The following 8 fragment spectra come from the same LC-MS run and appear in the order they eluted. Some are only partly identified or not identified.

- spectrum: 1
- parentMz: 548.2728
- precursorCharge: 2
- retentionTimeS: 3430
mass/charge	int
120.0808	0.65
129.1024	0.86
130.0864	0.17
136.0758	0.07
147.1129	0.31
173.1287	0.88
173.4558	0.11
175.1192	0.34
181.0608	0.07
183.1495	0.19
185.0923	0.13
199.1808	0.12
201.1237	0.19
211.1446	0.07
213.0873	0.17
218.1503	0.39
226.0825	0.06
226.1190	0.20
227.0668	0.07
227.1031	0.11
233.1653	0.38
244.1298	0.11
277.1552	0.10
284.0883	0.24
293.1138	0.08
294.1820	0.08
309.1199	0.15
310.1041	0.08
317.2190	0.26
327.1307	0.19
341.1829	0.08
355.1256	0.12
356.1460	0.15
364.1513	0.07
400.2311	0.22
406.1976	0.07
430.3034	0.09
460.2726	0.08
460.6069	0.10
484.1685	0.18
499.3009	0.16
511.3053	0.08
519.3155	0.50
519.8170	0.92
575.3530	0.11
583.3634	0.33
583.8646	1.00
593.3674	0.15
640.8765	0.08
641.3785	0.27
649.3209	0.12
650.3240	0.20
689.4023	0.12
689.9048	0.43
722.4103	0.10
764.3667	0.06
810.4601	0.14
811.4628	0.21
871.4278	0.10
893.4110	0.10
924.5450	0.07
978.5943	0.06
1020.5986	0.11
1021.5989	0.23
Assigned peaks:
- 147.1129: y1
- 294.1820: y2
- 649.3209: y5
- 201.1237: b2
- 129.1024: y1-H2O
- 130.0864: y1-NH3
- 277.1552: y2-NH3
- 406.1976: y3-NH3
- 173.1287: a2
- 120.0808: imm F
- 650.3240: y5 iso1
Peptide: SLENPEEFK with an M+3 precursor - 0.60

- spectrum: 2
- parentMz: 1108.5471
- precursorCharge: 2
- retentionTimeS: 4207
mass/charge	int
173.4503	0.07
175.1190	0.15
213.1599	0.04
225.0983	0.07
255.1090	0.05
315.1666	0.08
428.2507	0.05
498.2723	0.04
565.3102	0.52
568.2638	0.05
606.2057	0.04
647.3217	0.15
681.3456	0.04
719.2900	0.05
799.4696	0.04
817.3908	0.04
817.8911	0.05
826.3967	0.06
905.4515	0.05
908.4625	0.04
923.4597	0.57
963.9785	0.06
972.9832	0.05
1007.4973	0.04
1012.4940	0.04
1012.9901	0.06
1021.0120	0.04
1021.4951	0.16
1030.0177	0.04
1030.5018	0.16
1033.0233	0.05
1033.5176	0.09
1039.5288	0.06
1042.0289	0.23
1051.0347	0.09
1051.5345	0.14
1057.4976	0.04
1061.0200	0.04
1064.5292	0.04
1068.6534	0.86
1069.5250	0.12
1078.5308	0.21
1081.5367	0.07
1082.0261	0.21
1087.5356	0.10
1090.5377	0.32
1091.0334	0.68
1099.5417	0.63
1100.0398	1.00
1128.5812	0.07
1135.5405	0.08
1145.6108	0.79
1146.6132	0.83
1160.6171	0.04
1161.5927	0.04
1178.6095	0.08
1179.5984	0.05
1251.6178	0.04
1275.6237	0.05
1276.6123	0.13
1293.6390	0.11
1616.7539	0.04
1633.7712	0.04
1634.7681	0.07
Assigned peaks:
- 175.1190: y1
- 565.3102: y4
- 923.4597: y8
- 1135.5405: y10
- 908.4625: y16²⁺
- 972.9832: y17²⁺
- 1051.0347: y18²⁺
- 1178.6095: b10
- 1293.6390: b11
- 647.3217: b11²⁺
- 826.3967: b15²⁺
- 1021.4951: b18²⁺
- 905.4515: y8-H2O
- 963.9785: y17-H2O²⁺
- 1042.0289: y18-H2O²⁺
- 255.1090: b2-NH3
- 1064.5292: b9-NH3
- 1161.5927: b10-NH3
- 1275.6237: b11-H2O
- 1276.6123: b11-NH3
- 1633.7712: b15-H2O
- 1634.7681: b15-NH3
- 817.3908: b15-H2O²⁺
- 817.8911: b15-NH3²⁺
- 1012.4940: b18-H2O²⁺
- 1099.5417: p-H2O²⁺
- 1100.0398: p-NH3²⁺
- 1012.9901: b18-H2O²⁺ iso1
- 1051.5345: y18²⁺ iso1
Peptide: DREVAPAWRPN(+0.98)GSVDVQYR - 0.90
Cleavages seen: 8 of 18

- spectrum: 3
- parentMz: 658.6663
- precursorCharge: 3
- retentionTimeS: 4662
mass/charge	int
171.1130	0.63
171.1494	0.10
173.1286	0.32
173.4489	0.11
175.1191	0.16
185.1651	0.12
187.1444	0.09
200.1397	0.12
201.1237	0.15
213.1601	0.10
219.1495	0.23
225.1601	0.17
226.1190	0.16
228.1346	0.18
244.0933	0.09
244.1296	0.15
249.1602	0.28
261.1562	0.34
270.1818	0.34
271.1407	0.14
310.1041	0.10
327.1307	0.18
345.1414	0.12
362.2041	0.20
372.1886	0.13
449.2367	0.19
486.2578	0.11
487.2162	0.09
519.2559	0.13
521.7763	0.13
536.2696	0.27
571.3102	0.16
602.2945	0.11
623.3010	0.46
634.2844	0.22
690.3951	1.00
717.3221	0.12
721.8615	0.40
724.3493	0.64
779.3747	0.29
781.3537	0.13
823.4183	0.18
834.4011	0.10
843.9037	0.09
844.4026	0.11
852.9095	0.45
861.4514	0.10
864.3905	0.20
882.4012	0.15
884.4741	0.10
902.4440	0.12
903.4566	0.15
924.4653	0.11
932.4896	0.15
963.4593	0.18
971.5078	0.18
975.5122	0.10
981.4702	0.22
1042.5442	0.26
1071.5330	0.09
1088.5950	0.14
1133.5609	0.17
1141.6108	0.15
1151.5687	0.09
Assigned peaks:
- 261.1562: y2
- 362.2041: y3
- 449.2367: y4
- 536.2696: y5
- 623.3010: y6
- 724.3493: y7
- 823.4183: y8
- 924.4653: y9
- 1071.5330: y10
- 721.8615: y14²⁺
- 779.3747: y15²⁺
- 852.9095: y16²⁺
- 902.4440: y17²⁺
- 171.1130: b2
- 270.1818: b3
- 903.4566: b9
- 1151.5687: b11
- 244.1296: y2-NH3
- 843.9037: y16-H2O²⁺
- 844.4026: y16-NH3²⁺
- 1133.5609: b11-H2O
- 173.1286: internal-TV-CO
- 185.1651: internal-LV-CO
- 200.1397: internal-GK(+14.02)
- 201.1237: internal-TV
- 213.1601: internal-LV
- 372.1886: internal-DGGK(+14.02)
Peptide: GLVFDGGK(+14.02)DFTVTSSSTNK - 0.75; or GLVFDGGKD(+14.02)FTVTSSSTNK - 0.10
The peaks do not settle the modification site.

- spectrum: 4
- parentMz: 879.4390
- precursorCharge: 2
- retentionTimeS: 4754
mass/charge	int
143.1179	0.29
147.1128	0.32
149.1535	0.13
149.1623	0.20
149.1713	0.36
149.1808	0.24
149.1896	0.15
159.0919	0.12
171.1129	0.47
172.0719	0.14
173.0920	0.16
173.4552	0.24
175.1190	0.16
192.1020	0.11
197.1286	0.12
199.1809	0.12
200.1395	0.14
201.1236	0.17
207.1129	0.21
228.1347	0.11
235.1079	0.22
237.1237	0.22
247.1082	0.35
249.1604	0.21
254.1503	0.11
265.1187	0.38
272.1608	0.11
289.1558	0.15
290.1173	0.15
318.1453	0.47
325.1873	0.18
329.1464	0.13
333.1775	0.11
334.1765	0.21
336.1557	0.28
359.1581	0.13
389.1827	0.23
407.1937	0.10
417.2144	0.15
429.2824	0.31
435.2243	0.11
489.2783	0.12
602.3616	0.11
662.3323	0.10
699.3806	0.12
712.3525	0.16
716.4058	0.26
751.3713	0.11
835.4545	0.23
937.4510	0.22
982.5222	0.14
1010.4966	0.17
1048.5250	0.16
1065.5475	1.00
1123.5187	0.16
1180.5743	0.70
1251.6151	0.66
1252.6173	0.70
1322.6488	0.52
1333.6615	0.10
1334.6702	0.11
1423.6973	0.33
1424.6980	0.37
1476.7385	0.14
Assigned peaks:
- 147.1128: y1
- 333.1775: y3
- 489.2783: y4
- 602.3616: y5
- 716.4058: y6
- 1065.5475: y8
- 1180.5743: y9
- 1251.6151: y10
- 1322.6488: y11
- 1423.6973: y12
- 712.3525: y12²⁺
- 171.1129: b2
- 334.1765: b3
- 435.2243: b4
- 1424.6980: b12
- 699.3806: y6-NH3
- 1048.5250: y8-NH3
- 417.2144: b4-H2O
- 143.1179: a2
- 173.0920: internal-TA
- 200.1395: internal-NL-CO
- 207.1129: internal-AY-CO
- 228.1347: internal-NL
- 235.1079: internal-AY
- 237.1237: internal-YT-CO
- 247.1082: internal-YT-H2O
- 265.1187: internal-YT
- 318.1453: internal-AYT-H2O
- 336.1557: internal-AYT
- 359.1581: internal-TAAD
- 407.1937: internal-AYTA
- 159.0919: imm W
- 1252.6173: y10 iso1
Peptide: VAYTAADWYNLRGEK with an M+1 precursor - 0.99
Cleavages seen: 11 of 14

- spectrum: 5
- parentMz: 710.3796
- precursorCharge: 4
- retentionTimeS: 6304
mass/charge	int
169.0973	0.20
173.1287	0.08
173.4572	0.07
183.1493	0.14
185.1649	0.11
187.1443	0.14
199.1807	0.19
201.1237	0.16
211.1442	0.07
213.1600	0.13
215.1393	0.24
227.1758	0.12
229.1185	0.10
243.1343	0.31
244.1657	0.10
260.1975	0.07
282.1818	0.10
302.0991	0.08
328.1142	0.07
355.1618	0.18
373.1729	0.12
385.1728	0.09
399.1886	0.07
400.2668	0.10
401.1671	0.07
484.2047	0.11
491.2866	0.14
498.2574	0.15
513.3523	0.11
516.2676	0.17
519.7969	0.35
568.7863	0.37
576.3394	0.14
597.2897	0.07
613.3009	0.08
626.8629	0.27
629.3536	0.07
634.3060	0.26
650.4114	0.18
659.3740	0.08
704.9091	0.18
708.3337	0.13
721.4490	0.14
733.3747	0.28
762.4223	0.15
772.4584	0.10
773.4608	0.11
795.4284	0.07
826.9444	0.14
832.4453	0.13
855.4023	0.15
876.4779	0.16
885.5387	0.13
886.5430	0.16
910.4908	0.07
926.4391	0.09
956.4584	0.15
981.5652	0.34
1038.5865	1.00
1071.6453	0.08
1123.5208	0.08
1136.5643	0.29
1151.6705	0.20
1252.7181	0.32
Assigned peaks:
- 244.1657: y2
- 400.2668: y3
- 513.3523: y4
- 650.4114: y5
- 721.4490: y6
- 981.5652: y8
- 491.2866: y8²⁺
- 1038.5865: y9
- 519.7969: y9²⁺
- 1151.6705: y10
- 576.3394: y10²⁺
- 1252.7181: y11
- 626.8629: y11²⁺
- 704.9091: y13²⁺
- 762.4223: y14²⁺
- 826.9444: y15²⁺
- 876.4779: y16²⁺
- 243.1343: b2
- 516.2676: b5
- 629.3536: b6
- 399.1886: b4-H2O
- 498.2574: b5-H2O
- 956.4584: b9-H2O
- 215.1393: a2
- 173.1287: internal-SI-CO
- 185.1649: internal-VI-CO
- 201.1237: internal-SI
- 213.1600: internal-VI
- 229.1185: internal-VE
- 302.0991: internal-EN(+0.98)G
- 373.1729: internal-N(+0.98)GVT
- 401.1671: internal-VEN(+0.98)G
Peptide: IESSVIEESIVEN(+0.98)GVTIGPYAHLRPK - 0.90
Cleavages seen: 16 of 25

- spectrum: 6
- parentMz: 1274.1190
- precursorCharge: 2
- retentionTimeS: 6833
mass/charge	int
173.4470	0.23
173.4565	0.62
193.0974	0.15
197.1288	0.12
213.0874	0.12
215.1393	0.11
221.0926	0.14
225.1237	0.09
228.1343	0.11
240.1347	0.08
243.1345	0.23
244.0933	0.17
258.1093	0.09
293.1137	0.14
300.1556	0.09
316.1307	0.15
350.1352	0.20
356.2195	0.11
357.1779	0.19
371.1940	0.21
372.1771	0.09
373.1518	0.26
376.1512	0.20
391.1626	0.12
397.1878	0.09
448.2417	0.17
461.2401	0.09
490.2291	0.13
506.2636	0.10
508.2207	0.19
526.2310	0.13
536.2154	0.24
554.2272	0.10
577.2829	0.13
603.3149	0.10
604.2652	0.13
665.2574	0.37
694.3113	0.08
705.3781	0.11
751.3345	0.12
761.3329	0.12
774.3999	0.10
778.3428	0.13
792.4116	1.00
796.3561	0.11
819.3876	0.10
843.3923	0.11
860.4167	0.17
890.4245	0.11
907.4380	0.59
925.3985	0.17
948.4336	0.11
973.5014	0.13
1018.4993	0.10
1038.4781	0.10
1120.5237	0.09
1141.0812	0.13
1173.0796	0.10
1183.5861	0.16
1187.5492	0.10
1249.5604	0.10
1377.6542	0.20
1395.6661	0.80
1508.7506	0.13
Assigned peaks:
- 448.2417: y4
- 577.2829: y5
- 705.3781: y6
- 792.4116: y7
- 907.4380: y8
- 1183.5861: y10
- 1395.6661: y12
- 1508.7506: y13
- 391.1626: b4
- 554.2272: b5
- 796.3561: b7
- 925.3985: b8
- 1038.4781: b9
- 774.3999: y7-H2O
- 1377.6542: y12-H2O
- 316.1307: b3-H2O
- 373.1518: b4-H2O
- 536.2154: b5-H2O
- 665.2574: b6-H2O
- 778.3428: b7-H2O
- 526.2310: a5
- 193.0974: internal-GY-CO
- 213.0874: internal-PD
- 215.1393: internal-EL-CO
- 221.0926: internal-GY
- 225.1237: internal-EL-H2O
- 243.1345: internal-EL
- 293.1137: internal-YE
- 350.1352: internal-GYE
- 356.2195: internal-LEL
- 372.1771: internal-ELE
- 376.1512: internal-PDY
- 604.2652: internal-PDYLN(+0.98)
Peptide: EGFGYELELIPDYLN(+0.98)SKETAEK with an M+1 precursor - 0.90
Cleavages seen: 12 of 21

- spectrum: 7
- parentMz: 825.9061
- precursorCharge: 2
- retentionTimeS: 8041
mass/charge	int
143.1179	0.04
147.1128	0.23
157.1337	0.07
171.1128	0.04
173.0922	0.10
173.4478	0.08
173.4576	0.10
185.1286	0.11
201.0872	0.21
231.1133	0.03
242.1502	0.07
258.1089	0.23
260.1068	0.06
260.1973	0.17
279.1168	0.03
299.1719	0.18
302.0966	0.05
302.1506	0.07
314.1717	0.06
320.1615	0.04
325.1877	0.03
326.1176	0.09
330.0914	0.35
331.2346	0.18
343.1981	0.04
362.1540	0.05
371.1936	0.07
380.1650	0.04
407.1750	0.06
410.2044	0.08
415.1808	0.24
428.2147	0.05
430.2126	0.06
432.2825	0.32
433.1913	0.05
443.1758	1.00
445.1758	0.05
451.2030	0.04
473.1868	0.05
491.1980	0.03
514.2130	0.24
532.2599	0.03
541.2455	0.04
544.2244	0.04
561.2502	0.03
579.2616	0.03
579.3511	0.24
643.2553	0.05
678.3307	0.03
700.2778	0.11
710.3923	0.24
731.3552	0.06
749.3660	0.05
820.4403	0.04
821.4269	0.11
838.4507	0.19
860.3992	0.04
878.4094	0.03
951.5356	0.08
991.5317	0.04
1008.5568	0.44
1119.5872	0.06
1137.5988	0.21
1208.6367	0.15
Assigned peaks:
- 147.1128: y1
- 260.1973: y2
- 331.2346: y3
- 432.2825: y4
- 579.3511: y5
- 710.3923: y6
- 838.4507: y7
- 951.5356: y8
- 1008.5568: y9
- 1137.5988: y10
- 1208.6367: y11
- 330.0914: b2
- 443.1758: b3
- 514.2130: b4
- 643.2553: b5
- 700.2778: b6
- 820.4403: y7-H2O
- 821.4269: y7-NH3
- 991.5317: y9-NH3
- 1119.5872: y10-H2O
- 302.0966: a2
- 415.1808: a3
- 143.1179: internal-GL-CO
- 157.1337: internal-LA-CO
- 171.1128: internal-GL
- 173.0922: internal-TA
- 185.1286: internal-LA
- 201.0872: internal-AE
- 242.1502: internal-LQ
- 258.1089: internal-AEG
- 260.1068: internal-QM
- 279.1168: internal-MF
- 299.1719: internal-GLQ
- 302.1506: internal-FTA-H2O
- 314.1717: internal-LAE
- 320.1615: internal-FTA
- 362.1540: internal-MFT-H2O
- 371.1936: internal-LAEG
- 380.1650: internal-MFT
- 407.1750: internal-QMF
- 428.2147: internal-EGLQ
- 430.2126: internal-GLQM
- 451.2030: internal-MFTA
Peptide: C(+39.99)WLAEGLQMFTALK - 0.75

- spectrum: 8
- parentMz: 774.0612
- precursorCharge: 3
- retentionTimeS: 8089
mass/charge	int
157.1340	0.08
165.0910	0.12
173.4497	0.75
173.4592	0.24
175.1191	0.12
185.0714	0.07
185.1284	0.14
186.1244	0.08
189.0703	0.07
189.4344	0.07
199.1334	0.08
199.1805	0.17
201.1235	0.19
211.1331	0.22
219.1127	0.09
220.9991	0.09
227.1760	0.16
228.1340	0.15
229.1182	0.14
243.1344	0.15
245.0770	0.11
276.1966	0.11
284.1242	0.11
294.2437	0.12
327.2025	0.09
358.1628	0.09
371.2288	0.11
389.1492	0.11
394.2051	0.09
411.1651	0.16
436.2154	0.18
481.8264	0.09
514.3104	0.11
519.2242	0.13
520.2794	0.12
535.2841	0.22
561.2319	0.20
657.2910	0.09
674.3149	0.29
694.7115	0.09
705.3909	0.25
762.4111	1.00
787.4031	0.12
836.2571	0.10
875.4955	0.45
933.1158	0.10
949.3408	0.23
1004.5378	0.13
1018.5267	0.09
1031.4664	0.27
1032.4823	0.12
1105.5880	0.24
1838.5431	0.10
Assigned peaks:
- 175.1191: y1
- 436.2154: y4
- 535.2841: y5
- 705.3909: y7
- 762.4111: y8
- 875.4955: y9
- 1004.5378: y10
- 1105.5880: y11
- 1018.5267: y19²⁺
- 561.2319: b4
- 674.3149: b5
- 787.4031: b6
- 1031.4664: b8
- 657.2910: b5-NH3
- 157.1340: internal-LA-CO
- 185.1284: internal-LA
- 199.1805: internal-LL-CO
- 201.1235: internal-DL-CO
- 227.1760: internal-LL
- 228.1340: internal-IGG
- 229.1182: internal-DL
- 243.1344: internal-EL
- 245.0770: internal-ED
- 327.2025: internal-GGIV
- 358.1628: internal-LED
Peptide: (+42.01)-QNFELLEDLATEIGGIVSSSR - 0.85
Cleavages seen: 13 of 20

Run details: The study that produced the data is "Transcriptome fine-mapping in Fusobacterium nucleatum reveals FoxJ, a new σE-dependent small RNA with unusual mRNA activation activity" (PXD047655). Source species: Fusobacterium nucleatum subsp. nucleatum ATCC 23726. Sample details: strain: ATCC 23726; material: cells; genome: NZ_CP028109.1. Digestion protease: trypsin. Instrument: Orbitrap Fusion (fragmentation by HCD).